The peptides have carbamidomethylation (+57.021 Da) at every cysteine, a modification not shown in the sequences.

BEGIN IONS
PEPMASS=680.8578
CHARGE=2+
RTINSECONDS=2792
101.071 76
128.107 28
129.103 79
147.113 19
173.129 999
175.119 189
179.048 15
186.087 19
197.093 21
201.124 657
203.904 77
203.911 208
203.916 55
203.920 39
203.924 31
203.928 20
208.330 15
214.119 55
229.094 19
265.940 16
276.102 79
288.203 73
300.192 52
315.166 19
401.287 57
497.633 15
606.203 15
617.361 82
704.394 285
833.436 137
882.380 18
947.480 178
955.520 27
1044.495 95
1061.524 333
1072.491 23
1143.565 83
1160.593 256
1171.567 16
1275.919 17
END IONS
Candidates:
#1 TVVNNESSEIIR (0.99)
PTMs: none
Share of listed intensity explained: 79%
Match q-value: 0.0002
Peak identities:
ion	m/z
a2	173.13
y1	175.12
b2	201.12
VN internal	214.12
NN internal	229.09
y2	288.20
b3	300.19
y3	401.29
y5	617.36
y6	704.39
y7	833.44
y8	947.48
y9-NH3	1044.50
y9	1061.52
y10-NH3	1143.57
y10	1160.59

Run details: Proteins were subjected to digestion with trypsin. Instrument used: Q Exactive.